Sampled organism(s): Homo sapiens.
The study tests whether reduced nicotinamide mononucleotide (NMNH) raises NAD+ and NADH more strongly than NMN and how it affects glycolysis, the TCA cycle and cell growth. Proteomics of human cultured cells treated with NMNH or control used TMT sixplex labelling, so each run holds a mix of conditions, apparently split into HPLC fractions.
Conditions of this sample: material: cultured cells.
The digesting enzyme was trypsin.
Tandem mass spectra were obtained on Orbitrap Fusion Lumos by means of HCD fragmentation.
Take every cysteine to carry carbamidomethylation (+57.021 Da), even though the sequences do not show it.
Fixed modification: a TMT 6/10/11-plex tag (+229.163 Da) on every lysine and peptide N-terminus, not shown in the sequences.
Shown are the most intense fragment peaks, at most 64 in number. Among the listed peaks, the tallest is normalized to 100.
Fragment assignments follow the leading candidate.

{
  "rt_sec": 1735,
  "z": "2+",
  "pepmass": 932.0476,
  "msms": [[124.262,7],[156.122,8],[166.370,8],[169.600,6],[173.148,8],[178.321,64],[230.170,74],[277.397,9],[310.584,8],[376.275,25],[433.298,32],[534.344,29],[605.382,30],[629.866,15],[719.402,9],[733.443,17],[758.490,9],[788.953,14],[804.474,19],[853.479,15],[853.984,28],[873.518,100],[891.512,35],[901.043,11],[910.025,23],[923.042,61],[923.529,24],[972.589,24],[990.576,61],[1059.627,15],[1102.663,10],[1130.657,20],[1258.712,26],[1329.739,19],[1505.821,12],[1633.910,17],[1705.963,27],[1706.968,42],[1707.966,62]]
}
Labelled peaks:
mz,ion
873.52,b5
230.17,whole tag
990.58,y8
923.04,p-H2O(2+)
891.51,y7
433.30,y2
605.38,y4
534.34,y3
1258.71,b9
376.28,y1
972.59,b6
923.53,p-NH3(2+)
1130.66,b8
1329.74,b10
804.47,y6
733.44,y5
1059.63,b7
629.87,b9(2+)
788.95,y12(2+)
1102.66,a8
758.49,b4
Match: GGGKDVSAQATGK [0.99]
Formula: C71[13C]12H142N19[15N]3O25 | Theoretical neutral mass: 1862.0830 Da | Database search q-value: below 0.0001 | From protein: Alanine--tRNA ligase, cytoplasmic (AARS1, P49588) | Residues: 931-943 | Taxon: Homo sapiens | Stretches of unproven order: G2-K4